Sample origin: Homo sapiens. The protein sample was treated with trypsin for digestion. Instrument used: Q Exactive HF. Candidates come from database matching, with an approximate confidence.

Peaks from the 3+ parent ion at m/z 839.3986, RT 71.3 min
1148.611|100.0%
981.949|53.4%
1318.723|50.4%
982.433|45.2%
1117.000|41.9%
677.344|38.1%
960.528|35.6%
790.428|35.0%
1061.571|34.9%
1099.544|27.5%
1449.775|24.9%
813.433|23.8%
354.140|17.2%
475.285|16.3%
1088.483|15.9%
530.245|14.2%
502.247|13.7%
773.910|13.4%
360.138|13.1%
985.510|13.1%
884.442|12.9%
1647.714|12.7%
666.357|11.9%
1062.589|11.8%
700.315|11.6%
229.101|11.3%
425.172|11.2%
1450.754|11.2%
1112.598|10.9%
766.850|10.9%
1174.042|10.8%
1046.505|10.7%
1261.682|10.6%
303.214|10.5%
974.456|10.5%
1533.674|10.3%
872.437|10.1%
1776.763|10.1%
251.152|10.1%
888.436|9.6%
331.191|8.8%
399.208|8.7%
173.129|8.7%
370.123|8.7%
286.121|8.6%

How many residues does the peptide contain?
It contains 23 residues.

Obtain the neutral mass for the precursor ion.
2515.174 Da, obtained as 3 × (m/z − 1.00728).

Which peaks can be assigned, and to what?
y2	303.214
y5	666.357
y12++	766.850
y6	813.433
y16++	981.949
y8	985.510
y19++	1088.483
y9	1099.544
y20++	1117.000
y13	1647.714
y14	1776.763

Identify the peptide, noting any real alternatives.
GLLGGGVSVEDC(+57.02)C(+57.02)LNTAFAYQ(+0.98)KR
Chance of being right: 0.95

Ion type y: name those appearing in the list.
y2, y5, y6, y8, y9, y12, y13, y14, y16, y19 and y20.

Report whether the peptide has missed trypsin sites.
Yes; the enzyme missed 1, after K22.

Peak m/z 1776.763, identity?
The ion observed at m/z 1776.763 is y14. It represents the last 14 residues (EDCCLNTAFAYQKR), charge 1+.